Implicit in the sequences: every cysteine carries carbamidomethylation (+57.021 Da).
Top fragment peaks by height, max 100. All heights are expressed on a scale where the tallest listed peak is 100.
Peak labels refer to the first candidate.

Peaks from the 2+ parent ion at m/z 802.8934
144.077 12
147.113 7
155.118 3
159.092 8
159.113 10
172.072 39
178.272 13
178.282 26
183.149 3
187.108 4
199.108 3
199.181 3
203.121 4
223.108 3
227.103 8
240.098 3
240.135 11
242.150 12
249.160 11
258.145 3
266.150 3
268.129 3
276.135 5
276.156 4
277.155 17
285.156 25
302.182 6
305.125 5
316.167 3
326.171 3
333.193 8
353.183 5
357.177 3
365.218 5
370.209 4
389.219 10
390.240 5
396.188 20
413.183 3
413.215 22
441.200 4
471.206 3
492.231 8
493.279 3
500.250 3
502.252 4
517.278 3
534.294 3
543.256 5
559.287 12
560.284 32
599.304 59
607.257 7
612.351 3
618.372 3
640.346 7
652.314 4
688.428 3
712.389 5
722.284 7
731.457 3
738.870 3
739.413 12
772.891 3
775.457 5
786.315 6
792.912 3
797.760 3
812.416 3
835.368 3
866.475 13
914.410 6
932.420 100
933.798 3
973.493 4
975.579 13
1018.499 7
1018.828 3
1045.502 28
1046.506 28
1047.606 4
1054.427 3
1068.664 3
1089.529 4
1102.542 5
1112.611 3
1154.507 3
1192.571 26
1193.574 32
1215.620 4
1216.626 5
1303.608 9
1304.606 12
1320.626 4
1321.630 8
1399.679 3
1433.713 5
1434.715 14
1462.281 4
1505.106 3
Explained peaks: 147.113: y1 | 276.156: y2 | 492.231: y4 | 607.257: y5 | 722.284: y6 | 835.368: y7 | 932.420: y8 | 1045.502: y9 | 1192.571: y10 | 1320.626: y11 | 1433.713: y12 | 172.072: b1 | 285.156: b2 | 413.215: b3 | 560.284: b4 | 258.145: y2-H2O | 914.410: y8-H2O | 1303.608: y11-NH3 | 268.129: b2-NH3 | 396.188: b3-NH3 | 543.256: b4-NH3 | 866.475: b7-NH3 | 144.077: a1 | 242.150: internal LQ | 276.135: internal QF | 326.171: internal PLD | 389.219: internal LQF | 441.200: internal PLDD | 1046.506: y9 13C | 1193.574: y10 13C | 1304.606: y11-NH3 13C
Sequences that fit:
* [+43.0058]-QLQFLPLDDSEEK [90%]
Modifications: carbamylation on the N-terminus | Molecular formula: C70H109N17O26 | Precursor error: -0.4 ppm | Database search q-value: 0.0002 | Organism: Homo sapiens | Precursor neutral mass: 1603.772 Da

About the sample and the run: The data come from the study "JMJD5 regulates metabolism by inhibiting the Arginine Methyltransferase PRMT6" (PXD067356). Organisms in this study: Homo sapiens and Mus musculus. Recorded for this sample: genotype: JMJD5 wild type. The proteins had been digested by trypsin. Spectra from Orbitrap Fusion Lumos, fragmentation method HCD.